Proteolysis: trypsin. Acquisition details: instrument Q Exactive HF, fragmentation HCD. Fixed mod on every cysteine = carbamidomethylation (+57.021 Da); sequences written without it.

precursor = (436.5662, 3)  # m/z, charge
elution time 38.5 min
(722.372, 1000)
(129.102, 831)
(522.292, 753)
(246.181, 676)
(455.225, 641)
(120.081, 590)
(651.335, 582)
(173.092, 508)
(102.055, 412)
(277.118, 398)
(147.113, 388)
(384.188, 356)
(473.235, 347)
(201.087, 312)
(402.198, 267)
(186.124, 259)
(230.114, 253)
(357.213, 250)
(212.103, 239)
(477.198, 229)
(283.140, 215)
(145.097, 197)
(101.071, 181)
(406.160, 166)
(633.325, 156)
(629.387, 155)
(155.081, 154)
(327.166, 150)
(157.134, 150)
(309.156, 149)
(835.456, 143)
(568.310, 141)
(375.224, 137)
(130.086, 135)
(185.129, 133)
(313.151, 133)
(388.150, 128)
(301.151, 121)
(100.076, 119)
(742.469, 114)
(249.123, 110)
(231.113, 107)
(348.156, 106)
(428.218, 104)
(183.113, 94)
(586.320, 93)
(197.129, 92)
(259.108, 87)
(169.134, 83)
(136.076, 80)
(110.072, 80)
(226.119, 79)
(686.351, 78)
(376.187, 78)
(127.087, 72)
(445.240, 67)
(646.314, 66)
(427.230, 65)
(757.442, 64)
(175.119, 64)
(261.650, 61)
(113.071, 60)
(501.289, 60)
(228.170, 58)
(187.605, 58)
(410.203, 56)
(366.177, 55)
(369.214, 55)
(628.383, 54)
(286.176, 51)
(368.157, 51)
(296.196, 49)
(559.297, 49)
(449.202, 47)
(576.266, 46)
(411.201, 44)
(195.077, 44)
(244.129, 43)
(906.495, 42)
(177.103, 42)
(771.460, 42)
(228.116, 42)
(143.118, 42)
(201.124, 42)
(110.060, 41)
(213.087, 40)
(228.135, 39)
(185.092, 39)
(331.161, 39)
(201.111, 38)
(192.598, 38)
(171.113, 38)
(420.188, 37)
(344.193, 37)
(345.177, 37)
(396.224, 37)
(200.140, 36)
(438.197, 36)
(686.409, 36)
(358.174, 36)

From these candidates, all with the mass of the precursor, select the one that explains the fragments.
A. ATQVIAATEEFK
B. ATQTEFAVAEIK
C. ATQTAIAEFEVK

C; ATQTAIAEFEVK. Counting the matched b and y ions gives 5 for A, 6 for B and 15 for C.

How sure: firm
Peak labels: 101.071 is immonium Q; 102.055 is immonium E; 120.081 is immonium F; 129.102 is y1-18; 130.086 is y1-17; 145.097 is a2; 147.113 is y1; 155.081 is b2-18; 157.134 is internal AI-28; 173.092 is b2; 185.129 is internal AI; 201.087 is internal AE; 212.103 is internal TQ-18; 228.170 is y2-18; 230.114 is internal TQ; 246.181 is y2; 249.123 is internal EF-28; 259.108 is internal EF-18; 261.650 is y4^2; 277.118 is internal EF; 283.140 is b3-18; 286.176 is internal TAI; 301.151 is b3; 313.151 is internal TQT-18; 331.161 is internal TQT; 348.156 is internal AEF; 357.213 is y3-18; 358.174 is internal FEV-18; 375.224 is y3; 376.187 is internal FEV; 384.188 is b4-18; 388.150 is internal EFE-18; 402.198 is b4; 406.160 is internal EFE; 445.240 is y8-17^2; 455.225 is b5-18; 473.235 is b5; 477.198 is internal AEFE; 522.292 is y4; 559.297 is y10-18^2; 568.310 is y10^2; 586.320 is b6; 633.325 is y5-18; 651.335 is y5; 722.372 is y6; 835.456 is y7; 906.495 is y8